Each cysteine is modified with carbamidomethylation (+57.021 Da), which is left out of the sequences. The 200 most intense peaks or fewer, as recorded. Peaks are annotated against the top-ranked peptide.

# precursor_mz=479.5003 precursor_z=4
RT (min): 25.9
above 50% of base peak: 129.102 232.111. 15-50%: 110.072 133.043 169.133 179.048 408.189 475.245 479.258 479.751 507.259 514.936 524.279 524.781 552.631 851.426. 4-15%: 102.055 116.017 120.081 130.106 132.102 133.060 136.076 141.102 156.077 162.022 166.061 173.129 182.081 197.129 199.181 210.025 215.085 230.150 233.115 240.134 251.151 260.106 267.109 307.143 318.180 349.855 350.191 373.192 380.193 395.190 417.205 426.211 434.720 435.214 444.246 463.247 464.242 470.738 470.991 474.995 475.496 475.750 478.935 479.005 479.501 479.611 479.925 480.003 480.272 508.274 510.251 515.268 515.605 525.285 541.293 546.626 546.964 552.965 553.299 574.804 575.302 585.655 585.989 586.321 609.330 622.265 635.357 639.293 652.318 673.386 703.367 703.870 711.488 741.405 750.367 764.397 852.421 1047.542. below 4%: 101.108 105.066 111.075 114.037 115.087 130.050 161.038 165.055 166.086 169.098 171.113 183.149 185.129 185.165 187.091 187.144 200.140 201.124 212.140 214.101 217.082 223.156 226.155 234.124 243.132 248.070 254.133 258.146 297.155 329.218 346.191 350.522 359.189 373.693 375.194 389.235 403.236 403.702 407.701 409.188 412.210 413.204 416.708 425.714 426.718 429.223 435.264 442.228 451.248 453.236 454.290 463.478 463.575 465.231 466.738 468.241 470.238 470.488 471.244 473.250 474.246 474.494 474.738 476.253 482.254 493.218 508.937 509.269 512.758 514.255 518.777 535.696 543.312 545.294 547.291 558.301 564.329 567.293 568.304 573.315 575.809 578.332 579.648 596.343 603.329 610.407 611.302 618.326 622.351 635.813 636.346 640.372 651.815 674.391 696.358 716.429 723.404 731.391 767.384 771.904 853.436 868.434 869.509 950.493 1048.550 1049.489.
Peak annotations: 179.048 y_1, 307.143 y_2, 408.189 y_3, 507.259 y_4, 254.133 y_4++, 635.357 y_5, 318.180 y_5++, 764.397 y_6, 851.426 y_7, 426.211 y_7++, 950.493 y_8, 1047.542 y_9, 524.279 y_9++, 349.855 y_9+++, 574.804 y_10++, 703.367 y_12++, 771.904 y_13++, 514.936 y_13+++, 552.631 y_14+++, 585.655 y_15+++, 260.106 b_2, 373.192 b_3, 510.251 b_4, 639.293 b_5, 767.384 b_6, 868.434 b_7, 434.720 b_7++, 470.238 b_12+++, 579.648 b_15+++, 161.038 y_1-H2O, 618.326 y_5-NH3, 417.205 y_7-H2O++, 750.367 b_6-NH3, 375.194 b_6-H2O++, 425.714 b_7-H2O++, 474.246 b_8-H2O++, 474.738 b_8-NH3++, 567.293 b_10-H2O++, 696.358 b_12-NH3++, 133.043 a_1, 232.111 a_2, 482.254 a_4, 474.995 precursor-H2O++++, 475.245 precursor-NH3++++, 479.501 precursor++++, 169.133 internal PV-CO, 173.129 internal VT-CO, 197.129 internal PV, 201.124 internal VT, 212.140 internal KT-H2O, 217.082 internal SE, 223.156 internal LH-CO, 230.150 internal KT, 240.134 internal EK-H2O, 251.151 internal LH, 258.146 internal EK, 267.109 internal HE, 329.218 internal KVT, 380.193 internal LHE, 413.204 internal PVSE, 444.246 internal VSEK, 479.258 internal VLHE, 101.108 immonium K, 102.055 immonium E, 110.072 immonium H, 111.075 immonium H 13C, 233.115 a_2 13C, 350.191 y_9+++ 13C, 350.522 y_9+++ 13C2, 475.496 precursor-NH3++++ 13C, 475.750 precursor-NH3++++ 13C2, 479.751 precursor++++ 13C, 480.003 precursor++++ 13C2, 515.268 y_13+++ 13C, 515.605 y_13+++ 13C2, 524.781 y_9++ 13C, 525.285 y_9++ 13C2, 552.965 y_14+++ 13C, 553.299 y_14+++ 13C2, 575.302 y_10++ 13C, 575.809 y_10++ 13C2, 585.989 y_15+++ 13C, 586.321 y_15+++ 13C2, 703.870 y_12++ 13C, 1048.550 y_9 13C
Proposed peptides:
1. CVLHEKTPVSEKVTKC | 0.99
Mods: only the fixed ones
Chemical formula: C81H139N23O26S2
Monoisotopic mass: 1913.9703 Da
Intensity explained: 60%
Bond coverage: 15 of 15
Protein: Albumin (ALB, P02769)
Residues: 484-499
Precursor neutral mass: 1913.972 Da

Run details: Species sampled: Homo sapiens. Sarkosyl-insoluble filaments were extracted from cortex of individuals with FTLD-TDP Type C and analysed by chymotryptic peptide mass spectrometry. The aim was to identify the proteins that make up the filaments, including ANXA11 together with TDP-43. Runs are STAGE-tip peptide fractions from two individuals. Conditions of this sample: material: prefrontal cortex, sarkosyl-insoluble filament extract; clinical group: FTLD-TDP type C; extract: sarkosyl-insoluble, chymotrypsin digest; fraction: 3. The digest was prepared with chymotrypsin. These are HCD spectra acquired on Q Exactive Plus.